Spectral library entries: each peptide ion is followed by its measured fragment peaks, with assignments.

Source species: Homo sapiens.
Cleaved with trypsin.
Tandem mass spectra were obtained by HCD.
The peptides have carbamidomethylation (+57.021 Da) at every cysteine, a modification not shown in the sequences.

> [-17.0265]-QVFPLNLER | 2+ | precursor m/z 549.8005
103.05|0.031;103.80|0.015;104.34|0.015;120.08|1.000 "imm F";130.06|0.018;
130.14|0.015;133.09|0.024;147.18|0.016;167.06|0.017;175.12|0.132 "y1";
183.11|0.030 "a2";183.15|0.212 "PL-28 internal";199.18|0.015;201.12|0.020;209.80|0.016;
211.14|0.092 "PL internal";228.13|0.019 "LN internal";239.10|0.059;298.07|0.020;304.16|0.090 "y2";
325.19|0.083 "PLN internal";358.17|0.022 "b3";362.70|0.062 "y6-17^2+";371.22|0.642 "y6^2+";417.25|0.166 "y3";
439.21|0.017;444.75|0.117 "y7^2+";455.23|0.024 "b4";514.27|0.018;531.29|0.455 "y4";
627.35|0.018 "y5-17";644.37|0.335 "y5";655.34|0.024;706.33|0.017;724.40|0.034 "y6-17";
741.43|0.781 "y6";888.50|0.028 "y7";1009.05|0.020
Conf.: high

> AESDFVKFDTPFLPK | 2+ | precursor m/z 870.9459
120.08|0.184 "imm F";129.10|0.228 "y1-18";136.08|0.086;147.11|0.172 "y1";173.09|0.069 "a2";
182.04|0.179;199.18|0.076;201.09|0.140 "b2";226.15|0.177 "y2-18";244.17|1.000 "y2";
256.16|0.156;263.07|0.160;272.17|0.113;357.25|0.069 "y3";358.21|0.084;
403.15|0.070 "b4";464.29|0.081;522.22|0.073 "a5";550.21|0.105 "b5";601.37|0.096 "y5";
649.28|0.073 "b6";702.42|0.080 "y6";770.91|0.079 "y13^2+";800.46|0.081;849.45|0.156;
861.94|0.151 "p-18^2+";924.45|0.104 "b8";956.55|0.142;964.52|0.123 "y8";1010.51|0.082;
1092.61|0.234 "y9";1140.52|0.095 "b10";1142.62|0.334;1150.59|0.109;1191.67|0.071;
1241.68|0.114;1242.70|0.125;1370.72|0.135;1371.74|0.093;1497.72|0.168 "b13"
Conf.: high

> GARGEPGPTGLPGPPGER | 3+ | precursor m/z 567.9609
110.07|0.058;120.08|0.055;127.09|0.073 "PG-28 internal";129.10|0.378;130.09|0.059;
136.08|0.071;147.11|0.069;155.08|0.149 "PG internal";175.12|0.123 "y1";181.10|0.037 "y3^2+";
226.12|0.035;238.12|0.048;275.21|0.039;278.15|0.212 "y5^2+";335.17|0.059;
355.18|0.152 "y7^2+";398.20|0.042;403.20|0.052 "b9-18^2+";431.71|0.081 "b10-18^2+";440.72|0.078 "b10^2+";
443.24|0.047 "a5";458.24|0.165 "y4";471.23|0.131 "b5";495.25|0.047;528.25|0.043;
536.27|0.045;538.27|0.060 "y5-17";555.27|0.126;556.25|0.074;612.31|0.255 "y6";
625.30|0.195 "b7";692.33|0.052 "y7-17";693.36|0.050;709.36|1.000 "y7";836.41|0.052;
852.43|0.091 "a10";879.47|0.037 "y9";880.43|0.317 "b10";965.51|0.204 "a11";993.51|0.067 "b11"
Conf.: high

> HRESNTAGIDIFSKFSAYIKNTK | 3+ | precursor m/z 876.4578
129.10|0.373 "y1-18";216.13|0.131 "SK internal";227.10|0.112;248.16|0.094 "y2";356.14|0.168;
362.20|0.279 "y3";427.20|0.157 "b8^2+";448.20|0.194;490.30|0.215 "y4";541.26|1.000 "b10^2+";
597.80|0.344 "b11^2+";603.38|0.123 "y5";643.86|0.103 "y11^2+";671.33|0.172 "b12^2+";714.85|0.116 "b13^2+";
717.39|0.108 "y12^2+";766.45|0.146 "y6";773.93|0.156 "y13^2+";778.89|0.204 "b14^2+";796.37|0.110 "b7";
837.48|0.126 "y7";843.42|0.148 "b15-18^2+";852.43|0.185 "b15^2+";853.40|0.175;870.46|0.267 "p-18^3+";
924.52|0.348 "y8";931.46|0.099 "b17^2+";963.48|0.118;966.48|0.159 "b9";1012.99|0.165 "b18^2+";
1069.54|0.242 "b19^2+";1071.58|0.501 "y9";1081.50|0.587 "b10";1133.59|0.110 "b20^2+";1173.62|0.161;
1194.59|0.203 "b11";1199.68|0.108 "y10";1286.71|0.202 "y11";1341.66|0.175 "b12";1433.78|0.130 "y12"
Conf.: high